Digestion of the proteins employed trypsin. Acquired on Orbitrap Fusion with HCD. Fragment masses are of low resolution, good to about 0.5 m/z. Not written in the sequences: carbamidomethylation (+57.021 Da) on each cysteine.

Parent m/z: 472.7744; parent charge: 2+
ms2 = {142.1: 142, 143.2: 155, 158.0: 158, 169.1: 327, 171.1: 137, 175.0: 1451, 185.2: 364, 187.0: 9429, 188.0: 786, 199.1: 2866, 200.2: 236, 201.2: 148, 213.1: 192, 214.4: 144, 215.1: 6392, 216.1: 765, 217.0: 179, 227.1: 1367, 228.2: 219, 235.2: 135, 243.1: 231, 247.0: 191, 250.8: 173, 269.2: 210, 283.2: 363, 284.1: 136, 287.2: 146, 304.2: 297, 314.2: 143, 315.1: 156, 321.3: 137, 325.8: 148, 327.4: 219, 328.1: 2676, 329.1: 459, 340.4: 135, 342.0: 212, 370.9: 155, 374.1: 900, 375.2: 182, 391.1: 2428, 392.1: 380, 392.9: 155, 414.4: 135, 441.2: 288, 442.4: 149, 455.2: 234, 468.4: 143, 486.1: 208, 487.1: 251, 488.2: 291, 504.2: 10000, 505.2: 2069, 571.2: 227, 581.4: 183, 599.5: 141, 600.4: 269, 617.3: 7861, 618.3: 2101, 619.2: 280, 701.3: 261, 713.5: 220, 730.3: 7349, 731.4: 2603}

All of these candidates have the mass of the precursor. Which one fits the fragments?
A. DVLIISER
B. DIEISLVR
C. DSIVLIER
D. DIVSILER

A
b and y ions with a match: 9 for A, 1 for B, 3 for C and 4 for D.

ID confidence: near certain
Interpreted peaks:
ion	m/z
y4	504.2
a2	187.0
y5	617.3
y6	730.3
b2	215.1
b3	328.1
y6 iso1	731.4
y3	391.1
y5 iso1	618.3
y4 iso1	505.2
y1	175.0
y3-NH3	374.1
y3 iso1	392.1
y2	304.2
b4	441.2
y6-NH3	713.5
y4-H2O	486.1
y3-NH3 iso1	375.2